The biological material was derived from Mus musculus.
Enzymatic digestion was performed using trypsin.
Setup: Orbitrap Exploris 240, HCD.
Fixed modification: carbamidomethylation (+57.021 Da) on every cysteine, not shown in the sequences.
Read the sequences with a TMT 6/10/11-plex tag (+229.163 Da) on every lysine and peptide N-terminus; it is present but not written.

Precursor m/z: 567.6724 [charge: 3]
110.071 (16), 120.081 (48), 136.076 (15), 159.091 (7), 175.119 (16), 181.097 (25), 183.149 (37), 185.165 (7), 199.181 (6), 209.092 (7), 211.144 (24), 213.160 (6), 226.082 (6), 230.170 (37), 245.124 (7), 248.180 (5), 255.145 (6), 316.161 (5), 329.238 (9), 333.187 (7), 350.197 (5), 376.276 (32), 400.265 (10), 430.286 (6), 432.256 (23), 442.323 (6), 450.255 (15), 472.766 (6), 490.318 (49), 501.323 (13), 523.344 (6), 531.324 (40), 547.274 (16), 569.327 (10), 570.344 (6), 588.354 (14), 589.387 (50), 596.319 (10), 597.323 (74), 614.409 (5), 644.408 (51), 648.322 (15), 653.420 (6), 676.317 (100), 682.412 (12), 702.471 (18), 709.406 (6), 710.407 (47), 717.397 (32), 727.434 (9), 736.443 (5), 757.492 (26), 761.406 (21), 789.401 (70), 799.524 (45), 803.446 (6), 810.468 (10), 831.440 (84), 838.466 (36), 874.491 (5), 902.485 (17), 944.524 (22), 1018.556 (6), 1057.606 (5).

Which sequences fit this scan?
1) VTASENLLLVVASR, 99%

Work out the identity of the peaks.
y1 (175.119) | y3 (333.187) | y4 (432.256) | y5 (531.324) | y6 (644.408) | y7 (757.492) | b1 (329.238) | b2 (430.286) | b3 (501.323) | b4 (588.354) | b5 (717.397) | b6 (831.440) | b7 (944.524) | b8 (1057.606) | y2-NH3 (245.124) | y3-NH3 (316.161) | b4-H2O (570.344) | a6 (803.446) | intact tag (230.170)

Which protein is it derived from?
Low-density lipoprotein receptor-related protein 2 (Lrp2, A2ARV4), residues 1431 to 1444.

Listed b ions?
b1, b2, b3, b4, b5, b6, b7 and b8.

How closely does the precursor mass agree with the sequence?
Taking 567.6751 as the calculated m/z, the error equals -4.8 ppm.

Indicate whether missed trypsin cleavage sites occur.
No.